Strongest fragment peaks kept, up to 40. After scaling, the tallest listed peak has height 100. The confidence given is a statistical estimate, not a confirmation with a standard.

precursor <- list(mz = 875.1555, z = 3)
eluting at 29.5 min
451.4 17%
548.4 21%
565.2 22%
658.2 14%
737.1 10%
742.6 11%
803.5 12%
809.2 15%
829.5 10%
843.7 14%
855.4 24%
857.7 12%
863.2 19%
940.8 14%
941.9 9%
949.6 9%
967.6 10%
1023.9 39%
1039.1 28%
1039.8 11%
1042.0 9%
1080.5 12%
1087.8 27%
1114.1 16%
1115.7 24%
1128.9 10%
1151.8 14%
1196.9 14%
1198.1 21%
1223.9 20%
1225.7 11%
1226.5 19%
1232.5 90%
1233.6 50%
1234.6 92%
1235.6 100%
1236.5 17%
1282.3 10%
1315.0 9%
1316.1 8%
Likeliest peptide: (+304.21)-QDSSSASLASAGESTGK(+304.21)K(+304.21) - confident
Elemental formula: C91[13C]21H190N24[15N]6O40 | Matched intensity: 22% | Species: Homo sapiens | Measured neutral mass: 2622.445 Da | Order not fixed by the main ion series: Q1-D2, S3-S7, L8-A9, S10-A11, G12-E13, S14-T15, G16-K17
Labelled peaks: y4-18 at 1023.9; y5(2+) at 565.2; b2 at 548.4; y1 at 451.4; b9 at 1151.8; y3 at 940.8; b7 at 967.6; y9(2+) at 737.1; y5 at 1128.9; y7 at 1315.0; b7-18 at 949.6; y3 13C at 941.9; y7 13C at 1316.1

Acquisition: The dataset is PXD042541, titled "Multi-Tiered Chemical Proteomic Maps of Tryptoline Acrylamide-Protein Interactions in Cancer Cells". Sample from Homo sapiens. Conditions of this sample: strain: Ramos; material: cells. Protease for the digest: trypsin. Precursors were fragmented using CID. Fragment masses are of low resolution, good to about 0.5 m/z.